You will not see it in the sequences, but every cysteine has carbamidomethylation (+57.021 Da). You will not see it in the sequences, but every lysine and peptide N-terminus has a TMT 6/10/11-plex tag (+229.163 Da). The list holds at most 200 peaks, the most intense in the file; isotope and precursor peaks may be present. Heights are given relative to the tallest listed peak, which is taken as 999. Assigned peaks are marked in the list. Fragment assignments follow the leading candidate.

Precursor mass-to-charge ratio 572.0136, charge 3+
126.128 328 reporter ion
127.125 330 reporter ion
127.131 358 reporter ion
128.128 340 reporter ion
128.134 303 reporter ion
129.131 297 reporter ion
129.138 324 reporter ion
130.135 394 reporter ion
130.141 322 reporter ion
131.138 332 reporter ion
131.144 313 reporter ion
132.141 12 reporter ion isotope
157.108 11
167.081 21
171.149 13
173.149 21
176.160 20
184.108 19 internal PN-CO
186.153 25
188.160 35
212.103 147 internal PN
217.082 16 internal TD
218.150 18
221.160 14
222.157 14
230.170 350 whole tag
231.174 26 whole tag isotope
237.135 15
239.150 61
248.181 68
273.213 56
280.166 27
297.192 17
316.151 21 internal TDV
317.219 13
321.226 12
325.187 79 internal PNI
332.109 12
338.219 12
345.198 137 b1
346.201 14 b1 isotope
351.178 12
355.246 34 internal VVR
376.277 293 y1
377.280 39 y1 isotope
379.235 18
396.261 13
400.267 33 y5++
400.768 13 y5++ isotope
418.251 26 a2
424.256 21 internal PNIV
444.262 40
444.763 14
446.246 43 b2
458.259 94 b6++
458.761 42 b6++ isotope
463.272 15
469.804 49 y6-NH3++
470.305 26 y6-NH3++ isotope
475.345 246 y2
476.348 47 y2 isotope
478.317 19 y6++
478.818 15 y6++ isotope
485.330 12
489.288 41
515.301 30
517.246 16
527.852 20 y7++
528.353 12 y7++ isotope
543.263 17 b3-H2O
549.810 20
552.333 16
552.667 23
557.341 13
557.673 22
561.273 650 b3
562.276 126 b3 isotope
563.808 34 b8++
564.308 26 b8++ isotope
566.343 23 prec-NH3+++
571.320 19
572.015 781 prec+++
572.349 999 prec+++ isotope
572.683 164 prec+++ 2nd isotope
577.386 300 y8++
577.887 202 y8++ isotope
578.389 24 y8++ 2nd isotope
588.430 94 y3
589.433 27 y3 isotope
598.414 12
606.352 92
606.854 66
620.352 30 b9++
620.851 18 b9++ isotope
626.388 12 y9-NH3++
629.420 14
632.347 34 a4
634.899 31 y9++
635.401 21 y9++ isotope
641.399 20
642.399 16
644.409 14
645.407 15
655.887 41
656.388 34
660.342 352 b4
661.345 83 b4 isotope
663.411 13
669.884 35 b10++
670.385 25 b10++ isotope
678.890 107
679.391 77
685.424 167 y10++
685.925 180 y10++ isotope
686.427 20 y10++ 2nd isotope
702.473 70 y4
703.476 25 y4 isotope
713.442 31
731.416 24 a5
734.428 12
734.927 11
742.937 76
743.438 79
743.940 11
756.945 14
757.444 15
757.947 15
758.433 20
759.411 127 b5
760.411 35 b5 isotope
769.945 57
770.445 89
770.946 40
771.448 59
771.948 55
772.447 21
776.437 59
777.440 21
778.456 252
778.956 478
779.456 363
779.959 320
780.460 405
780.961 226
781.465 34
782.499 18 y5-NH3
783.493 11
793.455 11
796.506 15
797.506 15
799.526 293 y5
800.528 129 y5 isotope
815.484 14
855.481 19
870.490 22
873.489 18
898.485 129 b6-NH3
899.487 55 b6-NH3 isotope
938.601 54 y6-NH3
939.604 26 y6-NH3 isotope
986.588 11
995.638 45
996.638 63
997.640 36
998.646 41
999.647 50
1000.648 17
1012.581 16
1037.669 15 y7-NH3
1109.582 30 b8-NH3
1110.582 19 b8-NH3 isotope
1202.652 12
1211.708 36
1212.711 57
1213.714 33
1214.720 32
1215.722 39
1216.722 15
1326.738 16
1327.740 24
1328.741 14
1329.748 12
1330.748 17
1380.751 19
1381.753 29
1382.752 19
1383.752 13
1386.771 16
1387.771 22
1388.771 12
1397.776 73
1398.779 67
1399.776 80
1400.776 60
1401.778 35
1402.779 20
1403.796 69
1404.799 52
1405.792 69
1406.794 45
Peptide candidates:
1. DTDVVRPNIVK	99%
Bond coverage: 10 of 10
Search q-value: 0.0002
Protein: Small ribosomal subunit protein bS6m (Mrps6, F1M6D0)
Species: Rattus norvegicus
Residues the ladder does not order: none

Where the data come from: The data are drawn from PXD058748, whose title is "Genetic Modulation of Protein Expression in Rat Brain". Taxon: Rattus norvegicus. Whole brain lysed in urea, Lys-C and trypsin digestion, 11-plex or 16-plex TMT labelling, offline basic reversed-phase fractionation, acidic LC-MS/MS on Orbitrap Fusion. Recorded for this sample: material: whole brain. Cleaved with trypsin. For these measurements the instrument was Orbitrap Fusion and fragmentation was done by HCD.